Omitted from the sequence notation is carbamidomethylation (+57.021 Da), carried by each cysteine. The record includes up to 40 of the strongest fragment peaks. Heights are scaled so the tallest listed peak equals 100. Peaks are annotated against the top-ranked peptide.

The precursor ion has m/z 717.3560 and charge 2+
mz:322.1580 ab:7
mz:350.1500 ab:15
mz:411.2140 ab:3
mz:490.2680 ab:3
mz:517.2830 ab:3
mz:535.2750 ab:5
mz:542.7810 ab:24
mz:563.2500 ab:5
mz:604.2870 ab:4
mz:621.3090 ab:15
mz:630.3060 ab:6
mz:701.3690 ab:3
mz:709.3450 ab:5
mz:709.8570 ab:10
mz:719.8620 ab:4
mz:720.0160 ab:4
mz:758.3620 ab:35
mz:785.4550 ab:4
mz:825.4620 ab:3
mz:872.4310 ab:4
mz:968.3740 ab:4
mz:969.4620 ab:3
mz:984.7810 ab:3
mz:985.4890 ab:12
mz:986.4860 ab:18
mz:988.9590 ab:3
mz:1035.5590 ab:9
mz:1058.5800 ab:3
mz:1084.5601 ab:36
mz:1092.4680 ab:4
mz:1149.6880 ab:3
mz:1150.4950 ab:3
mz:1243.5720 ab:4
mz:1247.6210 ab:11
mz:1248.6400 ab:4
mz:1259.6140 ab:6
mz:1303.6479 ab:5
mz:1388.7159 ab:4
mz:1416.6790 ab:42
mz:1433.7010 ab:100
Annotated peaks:
* 621.31 = y5
* 758.36 = y6
* 985.49 = y8
* 1084.56 = y9
* 542.78 = y9^2
* 1247.62 = y10
* 350.15 = b2
* 630.31 = b10^2
* 322.16 = a2
* 1433.70 = precursor
* 490.27 = internal YVNL
Sequence: WYVNLHSLMDR, 99%
Modified residues: none
Chemical formula: C65H96N18O17S
Calculated mass: 1432.6922 Da
Precursor mass error: +3.7 ppm
Intensity explained: 60%
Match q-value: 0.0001
From protein: Endonuclease domain-containing 1 protein (ENDOD1, O94919)
Protein positions: 174-184
Taxon: Homo sapiens
Precursor neutral mass: 1432.697 Da

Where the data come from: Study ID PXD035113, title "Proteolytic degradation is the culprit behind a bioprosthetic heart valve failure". The biological source of the sample is Homo sapiens. Digest: trypsin. Acquisition was done on maXis.